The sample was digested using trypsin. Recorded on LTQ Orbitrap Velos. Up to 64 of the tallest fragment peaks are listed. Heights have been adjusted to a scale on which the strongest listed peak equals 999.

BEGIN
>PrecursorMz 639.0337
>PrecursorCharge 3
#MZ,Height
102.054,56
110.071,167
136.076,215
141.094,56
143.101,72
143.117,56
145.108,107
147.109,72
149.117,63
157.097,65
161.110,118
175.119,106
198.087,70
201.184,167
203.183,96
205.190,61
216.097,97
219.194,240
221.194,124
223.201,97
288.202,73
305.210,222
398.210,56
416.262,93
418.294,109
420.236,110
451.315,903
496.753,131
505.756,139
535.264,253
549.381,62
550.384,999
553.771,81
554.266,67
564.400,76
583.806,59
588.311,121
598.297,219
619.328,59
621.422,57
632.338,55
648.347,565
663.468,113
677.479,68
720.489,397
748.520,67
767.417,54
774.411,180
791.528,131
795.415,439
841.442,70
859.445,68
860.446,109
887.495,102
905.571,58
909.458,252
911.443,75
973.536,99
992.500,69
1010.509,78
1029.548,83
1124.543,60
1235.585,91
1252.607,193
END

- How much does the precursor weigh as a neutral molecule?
  That works out to 1914.079 Da: (m/z − 1.00728) × 3.

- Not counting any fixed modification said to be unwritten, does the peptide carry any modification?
  Yes - an iTRAQ 8-plex tag on the N-terminus and an iTRAQ 8-plex tag on K12.

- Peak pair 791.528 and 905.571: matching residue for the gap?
  Between the peaks lies a gap of 114.043, matching asparagine (N), for which the residue mass is 114.043.

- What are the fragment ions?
  198.087 = internal NT-H2O, 216.097 = internal NT, 305.210 = intact tag, 420.236 = b1+, 451.315 = y1+, 535.264 = b2+, 550.384 = y2+, 648.347 = b3+, 663.468 = y3+, 720.489 = y4+, 767.417 = a4+, 791.528 = y5+, 795.415 = b4+, 905.571 = y6+, 909.458 = b5+, 992.500 = b6-H2O+, 1010.509 = b6+, 1124.543 = b7+, 1235.585 = b9-NH3+, 1252.607 = b9+

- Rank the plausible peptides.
  [+304.2054]-DDLFNTNAGIVK[+304.2054] (99%)

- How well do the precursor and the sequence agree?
  Referenced to the computed m/z of 639.0297, the error is +6.3 ppm.